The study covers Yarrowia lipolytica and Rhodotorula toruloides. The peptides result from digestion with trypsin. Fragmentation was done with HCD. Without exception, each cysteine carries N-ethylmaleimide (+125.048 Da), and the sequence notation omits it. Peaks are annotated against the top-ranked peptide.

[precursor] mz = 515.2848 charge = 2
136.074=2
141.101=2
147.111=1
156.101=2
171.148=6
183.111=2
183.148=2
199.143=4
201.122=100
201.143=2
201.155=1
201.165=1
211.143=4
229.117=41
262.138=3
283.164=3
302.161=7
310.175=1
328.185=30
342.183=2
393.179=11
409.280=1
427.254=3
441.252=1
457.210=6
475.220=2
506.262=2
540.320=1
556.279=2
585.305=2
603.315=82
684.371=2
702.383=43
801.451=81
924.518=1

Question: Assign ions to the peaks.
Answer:
* 147.111 = y1
* 171.148 = int. VV-CO
* 183.148 = int. PI-CO
* 199.143 = int. VV
* 201.122 = a2
* 211.143 = int. PI
* 229.117 = b2
* 262.138 = y2
* 302.161 = y5++
* 310.175 = b3-H2O
* 328.185 = b3
* 342.183 = int. PIM
* 393.179 = y3
* 409.280 = int. IVVP
* 427.254 = b4
* 441.252 = int. VPIM
* 457.210 = int. PIMD
* 506.262 = y4
* 585.305 = y5-H2O
* 603.315 = y5
* 684.371 = y6-H2O
* 702.383 = y6
* 801.451 = y7

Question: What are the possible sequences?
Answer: DIVVPIMDK
Posterior probability: 0.99

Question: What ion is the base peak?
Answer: What appears at m/z 201.122 is a2, namely the first 2 residues (DI), charge 1+, minus CO.

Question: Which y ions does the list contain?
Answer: y1, y2, y3, y4, y5, y6 and y7.